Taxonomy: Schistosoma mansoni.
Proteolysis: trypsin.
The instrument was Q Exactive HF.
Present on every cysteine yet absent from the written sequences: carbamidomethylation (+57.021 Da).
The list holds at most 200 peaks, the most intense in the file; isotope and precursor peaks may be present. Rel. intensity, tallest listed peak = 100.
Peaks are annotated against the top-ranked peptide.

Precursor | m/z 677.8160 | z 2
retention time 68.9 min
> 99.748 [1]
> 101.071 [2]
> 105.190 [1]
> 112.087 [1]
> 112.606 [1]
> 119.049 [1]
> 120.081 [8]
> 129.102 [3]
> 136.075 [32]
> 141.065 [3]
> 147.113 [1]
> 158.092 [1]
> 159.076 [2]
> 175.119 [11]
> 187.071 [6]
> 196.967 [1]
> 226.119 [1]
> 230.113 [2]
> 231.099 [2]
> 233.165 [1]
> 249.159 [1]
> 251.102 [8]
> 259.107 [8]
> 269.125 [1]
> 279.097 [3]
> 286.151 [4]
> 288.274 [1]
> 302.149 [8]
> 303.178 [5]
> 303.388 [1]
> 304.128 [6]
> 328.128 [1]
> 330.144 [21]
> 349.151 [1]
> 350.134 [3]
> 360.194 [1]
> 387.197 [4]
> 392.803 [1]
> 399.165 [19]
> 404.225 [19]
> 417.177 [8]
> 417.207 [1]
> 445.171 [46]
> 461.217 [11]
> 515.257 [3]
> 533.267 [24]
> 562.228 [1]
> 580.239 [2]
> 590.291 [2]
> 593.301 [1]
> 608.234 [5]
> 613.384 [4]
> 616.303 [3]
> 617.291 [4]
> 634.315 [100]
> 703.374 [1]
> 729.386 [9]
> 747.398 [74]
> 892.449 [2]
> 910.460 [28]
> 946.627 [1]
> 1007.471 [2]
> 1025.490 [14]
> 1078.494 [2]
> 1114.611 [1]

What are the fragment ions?
175.119 y1, 303.178 y2, 404.225 y3, 533.267 y4, 634.315 y5, 747.398 y6, 910.460 y7, 1025.490 y8, 259.107 b2, 330.144 b3, 445.171 b4, 608.234 b5, 158.092 y1-NH3, 286.151 y2-NH3, 387.197 y3-NH3, 515.257 y4-H2O, 616.303 y5-H2O, 617.291 y5-NH3, 729.386 y6-H2O, 892.449 y7-H2O, 1007.471 y8-H2O, 302.149 a3, 417.177 a4, 580.239 a5, 159.076 int(AD-CO), 187.071 int(AD), 230.113 int(TQ), 231.099 int(TE), 251.102 int(DY-CO), 279.097 int(DY), 350.134 int(ADY), 101.071 imm. Q, 112.087 imm. R-NH3, 120.081 imm. F, 136.075 imm. Y

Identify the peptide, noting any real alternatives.
- (pyro)-QFADYLTETQR (0.99)

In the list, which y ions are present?
y1, y2, y3, y4, y5, y6, y7 and y8.

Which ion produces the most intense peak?
The signal at m/z 634.315 is annotated y5: the last 5 residues (TETQR), charge 1+.

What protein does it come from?
Ferritin-2 heavy chain (SCM-2, P25320), residues 145 to 155 (shared; other genes: 1).

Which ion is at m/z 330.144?
The peak at m/z 330.144 is b3: the first 3 residues (QFA), charge 1+.